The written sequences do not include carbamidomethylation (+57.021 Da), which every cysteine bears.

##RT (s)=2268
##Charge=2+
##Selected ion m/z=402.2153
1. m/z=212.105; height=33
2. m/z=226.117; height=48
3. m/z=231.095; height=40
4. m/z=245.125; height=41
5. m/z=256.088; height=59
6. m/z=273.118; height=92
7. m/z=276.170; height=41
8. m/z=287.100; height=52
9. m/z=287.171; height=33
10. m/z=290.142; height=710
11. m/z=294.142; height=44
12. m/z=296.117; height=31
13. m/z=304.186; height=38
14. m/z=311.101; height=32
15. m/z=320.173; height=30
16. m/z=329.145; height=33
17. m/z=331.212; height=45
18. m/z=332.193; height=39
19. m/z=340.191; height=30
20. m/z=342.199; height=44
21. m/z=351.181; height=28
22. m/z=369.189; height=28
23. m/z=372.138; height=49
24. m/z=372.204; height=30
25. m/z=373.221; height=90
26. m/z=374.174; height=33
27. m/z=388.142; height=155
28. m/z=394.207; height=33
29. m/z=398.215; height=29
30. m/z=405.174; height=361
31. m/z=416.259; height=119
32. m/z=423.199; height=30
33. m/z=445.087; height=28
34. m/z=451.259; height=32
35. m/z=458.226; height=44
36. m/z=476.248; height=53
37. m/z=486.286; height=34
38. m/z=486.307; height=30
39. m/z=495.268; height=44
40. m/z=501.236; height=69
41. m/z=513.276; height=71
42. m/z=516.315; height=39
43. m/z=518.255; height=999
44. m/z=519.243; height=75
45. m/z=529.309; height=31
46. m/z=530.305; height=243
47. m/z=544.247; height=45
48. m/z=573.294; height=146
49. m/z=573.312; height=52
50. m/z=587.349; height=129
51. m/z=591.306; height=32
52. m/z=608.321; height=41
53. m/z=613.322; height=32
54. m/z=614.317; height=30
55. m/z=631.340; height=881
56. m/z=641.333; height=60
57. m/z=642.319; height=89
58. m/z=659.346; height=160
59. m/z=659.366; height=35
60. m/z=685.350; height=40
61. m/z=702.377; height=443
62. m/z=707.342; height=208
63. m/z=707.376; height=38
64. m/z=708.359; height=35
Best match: TAIIDDR
Match probability: 99%
Monoisotopic mass: 802.4185 Da
Share of listed intensity explained: 57%
Bond coverage: 5 of 6
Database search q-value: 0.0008
Stretches of unproven order: D6-R7
Peak assignments:
* 273.118 = y2-NH3
* 290.142 = y2
* 342.199 = internal IID
* 388.142 = y3-NH3
* 405.174 = y3
* 501.236 = y4-NH3
* 518.255 = y4
* 613.322 = y5-H2O
* 614.317 = y5-NH3
* 631.340 = y5
* 685.350 = y6-NH3
* 702.377 = y6

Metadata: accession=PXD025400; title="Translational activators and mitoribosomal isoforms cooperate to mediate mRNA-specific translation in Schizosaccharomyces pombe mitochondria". Species sampled: Schizosaccharomyces pombe 927. Proteins were subjected to digestion with trypsin. Instrument for these spectra: timsTOF Pro.